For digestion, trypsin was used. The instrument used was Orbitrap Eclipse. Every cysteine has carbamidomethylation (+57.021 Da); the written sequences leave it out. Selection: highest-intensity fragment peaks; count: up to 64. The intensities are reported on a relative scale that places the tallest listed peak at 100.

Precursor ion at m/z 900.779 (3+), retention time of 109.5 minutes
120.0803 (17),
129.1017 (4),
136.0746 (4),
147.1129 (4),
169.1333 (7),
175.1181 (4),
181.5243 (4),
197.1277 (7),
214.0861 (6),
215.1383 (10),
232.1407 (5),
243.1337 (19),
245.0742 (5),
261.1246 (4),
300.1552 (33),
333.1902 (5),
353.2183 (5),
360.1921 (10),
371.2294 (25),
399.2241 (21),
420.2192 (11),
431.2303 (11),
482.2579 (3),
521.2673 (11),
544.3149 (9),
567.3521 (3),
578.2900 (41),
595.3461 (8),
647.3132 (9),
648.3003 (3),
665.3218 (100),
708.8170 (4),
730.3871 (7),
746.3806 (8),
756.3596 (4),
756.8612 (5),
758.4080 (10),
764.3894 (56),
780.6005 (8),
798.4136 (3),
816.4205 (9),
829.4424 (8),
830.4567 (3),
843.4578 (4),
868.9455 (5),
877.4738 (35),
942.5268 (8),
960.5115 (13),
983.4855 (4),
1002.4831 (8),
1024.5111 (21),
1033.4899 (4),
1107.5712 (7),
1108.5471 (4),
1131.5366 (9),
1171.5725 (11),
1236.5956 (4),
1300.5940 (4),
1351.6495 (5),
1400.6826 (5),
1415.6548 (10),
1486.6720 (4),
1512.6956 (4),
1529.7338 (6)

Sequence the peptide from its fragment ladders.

From precursor m/z 900.779 and charge 3+, the neutral mass comes to 2699.315 Da.

y-ion ladder, read starting at the C-terminus, from H2O plus a proton (19.018):
y1 175.1181: +156.1003 = R
y2 232.1407: +57.0226 = G
y3 333.1902: +101.0495 = T
y4 420.2192: +87.0290 = S
y5 521.2673: +101.0481 = T
y6 578.2900: +57.0227 = G
y7 665.3218: +87.0318 = S
y8 764.3894: +99.0676 = V
y9 877.4738: +113.0844 = L/I
y10 1024.5111: +147.0373 = M(+15.99)
y11 1171.5725: +147.0614 = F
y13 1415.6548: +244.0823 = a gap, perhaps D + E, or M(+15.99) + P
y14 1486.6720: +71.0172 = A
Delta (MH+ - last y): 1213.65 = an unresolved gap

b ladder, read from the N-terminal end, beginning with a proton (1.007):
b2 243.1337: +242.1264 = a gap, perhaps E + L/I, or K + N
b3 300.1552: +57.0215 = G
b4 399.2241: +99.0689 = V
b6 595.3461: +196.1220 = a gap, perhaps P + V
b7 758.4080: +163.0619 = Y
b8 829.4424: +71.0344 = A
b9 942.5268: +113.0844 = L/I
b 1529.7338: +587.2070 = an unresolved gap

From b 942.5268, y 1486.6720 and the neutral mass: 272.13 = an unresolved gap

From these steps alone: {242.1264}GV{196.1220}YAL{272.13}A{244.0823}FM(+15.99)LVSGTSTGR. L stands for leucine or isoleucine, which have the same mass.

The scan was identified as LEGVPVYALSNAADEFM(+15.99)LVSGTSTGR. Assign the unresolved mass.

242.1264 = LE (calculated 242.127)
196.1220 = PV (calculated 196.121)
272.13 = SNA (calculated 272.112)
244.0823 = DE (calculated 244.070)
The whole peptide comes to 2699.311 Da, against 2699.315 measured.

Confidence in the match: 99%
Ions assigned:
- imm(F), 120.0803
- imm(Y), 136.0746
- int VP-CO, 169.1333
- y1, 175.1181
- int VP, 197.1277
- a2, 215.1383
- y2, 232.1407
- b2, 243.1337
- int M(+15.99)L, 261.1246
- b3, 300.1552
- y3, 333.1902
- int GVPV, 353.2183
- int PVY, 360.1921
- a4, 371.2294
- b4, 399.2241
- y4, 420.2192
- int PVYA, 431.2303
- y5, 521.2673
- int PVYAL, 544.3149
- a6, 567.3521
- y6, 578.2900
- b6, 595.3461
- y7-H2O, 647.3132
- y7-NH3, 648.3003
- y7, 665.3218
- y8-H2O, 746.3806
- b7, 758.4080
- y8, 764.3894
- b8, 829.4424
- y9, 877.4738
- b9, 942.5268
- y10-CH4SO, 960.5115
- y10, 1024.5111
- y11-CH4SO, 1107.5712
- y11, 1171.5725
- y13-CH4SO, 1351.6495
- y13, 1415.6548
- y14, 1486.6720
- b15, 1529.7338